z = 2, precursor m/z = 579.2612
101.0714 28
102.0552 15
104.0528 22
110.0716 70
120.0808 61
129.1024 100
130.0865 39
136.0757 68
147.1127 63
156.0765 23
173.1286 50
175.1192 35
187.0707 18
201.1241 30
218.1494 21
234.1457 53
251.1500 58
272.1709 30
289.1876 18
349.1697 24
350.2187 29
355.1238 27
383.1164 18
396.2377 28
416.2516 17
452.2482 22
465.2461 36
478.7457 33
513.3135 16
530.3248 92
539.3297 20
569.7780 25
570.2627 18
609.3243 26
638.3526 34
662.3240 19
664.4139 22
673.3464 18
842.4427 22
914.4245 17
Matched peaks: 147.11 y1, 234.15 y2, 349.17 y3, 609.32 y5, 914.42 y8, 129.10 y1-H2O, 130.09 y1-NH3, 101.07 a1, 570.26 precursor-H2O++, 104.05 imm. M, 120.08 imm. F
Top hit: QDSSMFLDSK
Conf.: near certain
Other possibilities: none in contention
Modifications: none
Elemental formula: C48H76N12O19S
Calculated monoisotopic mass: 1156.5070 Da
Explained intensity: 33%
Cleavages seen: 5 of 9
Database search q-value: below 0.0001
Protein: Arf-GAP with coiled-coil, ANK repeat and PH domain-containing protein 2 (ACAP2, Q15057)
Protein positions: 593-602
Precursor neutral mass: 1156.508 Da
Order not fixed by the main ion series: Q1-D2, S3-M5, F6-L7

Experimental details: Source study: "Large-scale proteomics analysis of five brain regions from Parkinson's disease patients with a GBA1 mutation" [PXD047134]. Sample source (organism): Homo sapiens. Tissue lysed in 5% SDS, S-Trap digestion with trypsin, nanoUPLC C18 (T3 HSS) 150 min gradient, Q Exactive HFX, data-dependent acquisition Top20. The sample: material: brain tissue; clinical group: control. Peptides were produced with trypsin as the protease. MS/MS fragmentation: HCD.